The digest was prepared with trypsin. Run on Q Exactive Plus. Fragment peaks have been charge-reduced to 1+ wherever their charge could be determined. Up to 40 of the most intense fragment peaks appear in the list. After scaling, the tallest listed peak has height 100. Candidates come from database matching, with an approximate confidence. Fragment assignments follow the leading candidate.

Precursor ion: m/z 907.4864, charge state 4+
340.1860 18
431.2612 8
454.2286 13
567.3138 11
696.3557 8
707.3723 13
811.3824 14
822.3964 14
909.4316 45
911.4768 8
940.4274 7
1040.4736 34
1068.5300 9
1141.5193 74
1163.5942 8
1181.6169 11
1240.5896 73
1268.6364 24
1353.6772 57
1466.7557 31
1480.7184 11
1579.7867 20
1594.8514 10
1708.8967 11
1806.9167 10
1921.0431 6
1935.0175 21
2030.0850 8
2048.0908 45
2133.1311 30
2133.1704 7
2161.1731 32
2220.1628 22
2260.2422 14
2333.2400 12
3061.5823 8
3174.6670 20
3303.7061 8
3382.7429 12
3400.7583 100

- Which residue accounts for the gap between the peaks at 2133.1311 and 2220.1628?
  Gap: 87.0317 | Match: serine (S) | Residue mass: 87.0320

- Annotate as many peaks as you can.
  431.2612 (y(4)) | 707.3723 (y(6)) | 822.3964 (y(7)) | 909.4316 (y(8)) | 1040.4736 (y(9)) | 1141.5193 (y(10)) | 1240.5896 (y(11)) | 1353.6772 (y(12)) | 1466.7557 (y(13)) | 1594.8514 (y(14)) | 1708.8967 (y(15)) | 1921.0431 (y(17)) | 2133.1311 (y(19)) | 2220.1628 (y(20)) | 2333.2400 (y(21)) | 3061.5823 (y(27)) | 3174.6670 (y(28)) | 3303.7061 (y(29)) | 3400.7583 (y(30)) | 2161.1731 (b(19)) | 3382.7429 (y(30)-H2O) | 2133.1704 (a(19)) | 340.1860 (int(LPE)) | 454.2286 (int(PELN)) | 567.3138 (int(PELNL)) | 696.3557 (int(PELNLE))

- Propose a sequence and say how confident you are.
  1. LLPELNLEDEKLSPDVLNKLIVTMSDFENAVK | 99%